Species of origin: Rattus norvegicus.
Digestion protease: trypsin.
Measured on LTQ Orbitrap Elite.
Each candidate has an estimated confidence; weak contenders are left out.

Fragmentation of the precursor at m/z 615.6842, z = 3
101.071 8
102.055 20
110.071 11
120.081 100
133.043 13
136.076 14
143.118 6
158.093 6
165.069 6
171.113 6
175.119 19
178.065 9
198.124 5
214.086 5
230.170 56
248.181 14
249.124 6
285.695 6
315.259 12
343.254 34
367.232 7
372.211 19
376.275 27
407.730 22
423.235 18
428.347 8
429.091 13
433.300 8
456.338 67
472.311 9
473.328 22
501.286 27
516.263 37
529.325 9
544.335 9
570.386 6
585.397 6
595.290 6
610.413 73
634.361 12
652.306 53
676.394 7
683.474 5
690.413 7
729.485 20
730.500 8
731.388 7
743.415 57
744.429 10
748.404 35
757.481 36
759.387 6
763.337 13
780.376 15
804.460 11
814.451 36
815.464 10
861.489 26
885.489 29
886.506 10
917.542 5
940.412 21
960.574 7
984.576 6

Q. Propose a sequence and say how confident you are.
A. [+229.1629]-EAALEAAVLNK[+229.1629]EE, 99%

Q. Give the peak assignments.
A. 743.415 b5 | 230.170 whole tag | 814.451 b6 | 748.404 y4 | 885.489 b7 | 501.286 b3 | 861.489 y5 | 102.055 E immonium | 634.361 y3 | 585.397 internal LNK[+229.1629]

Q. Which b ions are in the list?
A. b3, b5, b6 and b7.

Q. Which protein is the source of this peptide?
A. Family with sequence similarity 120 member A (Fam120a, D4AB03), residues 1104 to 1116.

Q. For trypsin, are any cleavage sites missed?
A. Yes; the enzyme missed 1, after K11.